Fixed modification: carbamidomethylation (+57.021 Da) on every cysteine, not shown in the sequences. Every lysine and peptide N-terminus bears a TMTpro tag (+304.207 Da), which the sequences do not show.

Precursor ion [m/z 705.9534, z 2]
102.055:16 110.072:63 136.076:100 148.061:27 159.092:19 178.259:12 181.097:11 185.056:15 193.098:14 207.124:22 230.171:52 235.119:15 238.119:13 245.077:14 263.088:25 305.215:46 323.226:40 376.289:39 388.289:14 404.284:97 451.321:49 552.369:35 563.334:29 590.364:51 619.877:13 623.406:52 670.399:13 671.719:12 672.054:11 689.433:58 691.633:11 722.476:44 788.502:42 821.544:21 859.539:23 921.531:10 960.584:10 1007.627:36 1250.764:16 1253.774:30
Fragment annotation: {"159.092": "immonium W", "305.215": "tag ion", "376.289": "a1", "404.284": "b1", "451.321": "y1", "552.369": "y2", "590.364": "b2", "623.406": "y3", "689.433": "b3", "722.476": "y4", "788.502": "b4", "821.544": "y5", "859.539": "b5", "960.584": "b6", "1007.627": "y6"}
Peptide: VWVVATK
Confidence in the match: confident, 99%
Chemical formula: C55[13C]14H113N11[15N]4O15; Monoisotopic mass: 1409.8892 Da; Precursor error: +2.2 ppm; Explained intensity: 51%; Bond coverage: 6 of 6; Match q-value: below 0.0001; From protein: Platelet-activating factor acetylhydrolase IB subunit beta (Pafah1b1, P63005); Organism: Mus musculus; Neutral mass: 1409.892 Da

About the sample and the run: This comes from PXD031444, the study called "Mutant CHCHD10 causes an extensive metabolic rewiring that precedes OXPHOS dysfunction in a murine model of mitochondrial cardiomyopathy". Sample origin: Mus musculus. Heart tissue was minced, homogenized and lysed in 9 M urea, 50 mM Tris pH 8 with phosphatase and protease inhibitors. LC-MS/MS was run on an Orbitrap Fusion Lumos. Conditions of this sample: material: heart. Enzyme used for proteolysis: trypsin. Instrument: Orbitrap Fusion Lumos (fragmentation by HCD).